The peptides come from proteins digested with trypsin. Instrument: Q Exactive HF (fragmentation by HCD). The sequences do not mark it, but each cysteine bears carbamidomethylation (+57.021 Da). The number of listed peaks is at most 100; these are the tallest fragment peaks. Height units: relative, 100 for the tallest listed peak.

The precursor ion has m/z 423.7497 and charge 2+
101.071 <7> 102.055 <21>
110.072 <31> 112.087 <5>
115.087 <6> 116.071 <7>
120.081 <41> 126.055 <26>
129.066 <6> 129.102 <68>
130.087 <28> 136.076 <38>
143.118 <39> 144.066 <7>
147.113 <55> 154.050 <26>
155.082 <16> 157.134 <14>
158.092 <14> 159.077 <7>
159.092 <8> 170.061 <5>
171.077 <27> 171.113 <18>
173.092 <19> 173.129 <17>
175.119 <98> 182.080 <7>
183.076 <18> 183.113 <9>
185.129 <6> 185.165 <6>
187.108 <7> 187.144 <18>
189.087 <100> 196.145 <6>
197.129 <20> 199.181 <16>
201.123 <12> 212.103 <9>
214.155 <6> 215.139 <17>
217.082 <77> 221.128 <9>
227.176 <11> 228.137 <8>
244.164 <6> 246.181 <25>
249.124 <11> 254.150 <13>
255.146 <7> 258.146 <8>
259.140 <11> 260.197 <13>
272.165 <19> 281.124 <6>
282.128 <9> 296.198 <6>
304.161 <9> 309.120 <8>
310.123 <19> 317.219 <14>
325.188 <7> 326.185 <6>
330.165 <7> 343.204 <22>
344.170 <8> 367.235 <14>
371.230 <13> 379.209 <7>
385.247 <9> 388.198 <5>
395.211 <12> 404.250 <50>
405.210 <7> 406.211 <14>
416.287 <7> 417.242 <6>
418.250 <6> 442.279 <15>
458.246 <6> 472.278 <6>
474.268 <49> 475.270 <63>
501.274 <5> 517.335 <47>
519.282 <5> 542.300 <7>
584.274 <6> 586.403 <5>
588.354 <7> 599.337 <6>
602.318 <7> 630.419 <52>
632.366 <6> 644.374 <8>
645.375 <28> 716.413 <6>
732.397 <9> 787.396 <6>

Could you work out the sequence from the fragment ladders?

The 2+ precursor at m/z 423.7497 corresponds to a neutral mass of 845.485 Da.

y series, C-terminal residue first, counted from water plus a proton (19.018):
y1 147.113: +128.095 = K
y2 246.181: +99.068 = V
y3 317.219: +71.038 = A
y4 404.250: +87.031 = S
y5 517.335: +113.085 = L/I
y6 630.419: +113.084 = L/I
MH+ - last y ion: 216.07 = possibly D + T, or E + S

b ions in order from the N-terminus, measured from a proton (1.007):
b2 217.082: +216.075 = possibly D + T, or E + S
b3 330.165: +113.083 = L/I

What the steps support is {216.075}LLSAVK; they leave the rest open. I and L are not distinguished.

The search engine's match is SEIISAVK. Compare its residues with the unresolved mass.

Gap 216.075 -> SE (216.075)
The peptide's calculated mass is 845.486 Da.

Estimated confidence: confident, 99%
Matched peaks: {"102.06": "imm E", "129.10": "y1-H2O", "130.09": "y1-NH3", "147.11": "y1", "189.09": "a2", "217.08": "b2", "246.18": "y2", "258.15": "int SAV", "317.22": "y3", "330.17": "b3", "371.23": "y7-H2O++", "385.25": "int IISA", "404.25": "y4", "517.34": "y5", "630.42": "y6"}